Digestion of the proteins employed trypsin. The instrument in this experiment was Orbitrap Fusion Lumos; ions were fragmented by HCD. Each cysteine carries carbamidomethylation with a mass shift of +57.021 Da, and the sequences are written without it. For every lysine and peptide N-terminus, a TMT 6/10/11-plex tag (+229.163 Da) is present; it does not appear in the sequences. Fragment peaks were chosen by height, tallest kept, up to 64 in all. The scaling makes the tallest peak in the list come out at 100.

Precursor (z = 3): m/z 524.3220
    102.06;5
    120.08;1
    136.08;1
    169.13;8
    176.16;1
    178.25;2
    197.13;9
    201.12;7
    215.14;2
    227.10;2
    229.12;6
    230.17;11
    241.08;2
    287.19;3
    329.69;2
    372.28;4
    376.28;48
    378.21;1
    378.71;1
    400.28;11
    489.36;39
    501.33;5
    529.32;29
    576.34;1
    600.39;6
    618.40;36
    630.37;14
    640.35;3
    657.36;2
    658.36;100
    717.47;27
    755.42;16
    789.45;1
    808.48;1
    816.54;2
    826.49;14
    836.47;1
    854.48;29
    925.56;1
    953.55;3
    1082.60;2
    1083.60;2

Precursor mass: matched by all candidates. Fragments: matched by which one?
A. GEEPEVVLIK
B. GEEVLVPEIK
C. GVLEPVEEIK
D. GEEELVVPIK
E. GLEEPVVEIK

Answer: E
Number of matched b and y ions: 4 for A, 6 for B, 6 for C, 4 for D and 13 for E.

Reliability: confident, 99%
Fragment ions: 376.28 y1 | 489.36 y2 | 618.40 y3 | 717.47 y4 | 816.54 y5 | 287.19 b1 | 400.28 b2 | 529.32 b3 | 658.36 b4 | 755.42 b5 | 854.48 b6 | 953.55 b7 | 1082.60 b8 | 600.39 y3-18 | 640.35 b4-18 | 836.47 b6-18 | 372.28 a2 | 501.33 a3 | 630.37 a4 | 826.49 a6 | 925.56 a7 | 169.13 PV-28 internal | 197.13 PV internal | 201.12 VE-28 internal | 227.10 EP internal | 229.12 VE internal | 102.06 immonium E | 230.17 tag ion | 1083.60 b8 13C